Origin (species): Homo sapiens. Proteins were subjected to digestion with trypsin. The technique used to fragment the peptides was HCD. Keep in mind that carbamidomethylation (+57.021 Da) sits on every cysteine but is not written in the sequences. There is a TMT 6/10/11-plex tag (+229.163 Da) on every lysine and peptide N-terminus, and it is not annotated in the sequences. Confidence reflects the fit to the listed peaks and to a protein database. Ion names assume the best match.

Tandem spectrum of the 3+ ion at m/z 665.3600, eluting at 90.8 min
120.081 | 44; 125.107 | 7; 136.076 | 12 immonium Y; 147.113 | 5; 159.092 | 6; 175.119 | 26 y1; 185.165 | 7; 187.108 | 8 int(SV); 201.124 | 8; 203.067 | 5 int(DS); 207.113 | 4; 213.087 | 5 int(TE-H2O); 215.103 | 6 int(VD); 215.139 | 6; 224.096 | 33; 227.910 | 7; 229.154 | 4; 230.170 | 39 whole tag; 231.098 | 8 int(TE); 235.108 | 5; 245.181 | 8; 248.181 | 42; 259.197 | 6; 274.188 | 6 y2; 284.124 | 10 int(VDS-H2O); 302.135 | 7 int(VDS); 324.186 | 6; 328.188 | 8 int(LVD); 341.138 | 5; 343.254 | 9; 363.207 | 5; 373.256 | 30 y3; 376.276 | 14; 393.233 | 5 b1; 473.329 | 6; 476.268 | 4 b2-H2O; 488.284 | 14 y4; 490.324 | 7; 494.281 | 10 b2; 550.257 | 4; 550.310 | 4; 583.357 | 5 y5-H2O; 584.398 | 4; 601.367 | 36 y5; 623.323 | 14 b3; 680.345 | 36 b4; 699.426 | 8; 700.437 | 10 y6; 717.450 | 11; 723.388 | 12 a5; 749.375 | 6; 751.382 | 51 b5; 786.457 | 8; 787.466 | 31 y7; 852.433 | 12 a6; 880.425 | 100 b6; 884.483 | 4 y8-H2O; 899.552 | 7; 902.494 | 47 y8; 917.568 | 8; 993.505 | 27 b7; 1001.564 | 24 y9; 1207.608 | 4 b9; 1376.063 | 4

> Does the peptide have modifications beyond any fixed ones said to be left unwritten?
None to report.

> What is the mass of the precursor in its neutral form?
1993.058 Da, where the mass equals 3 times (m/z − 1.00728).

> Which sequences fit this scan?
- YTEGAELVDSVLDVVR | 0.99

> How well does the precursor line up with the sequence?
Calculated m/z 665.3596 implies an error of +0.5 ppm.

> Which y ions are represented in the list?
y1, y2, y3, y4, y5, y6, y7, y8 and y9.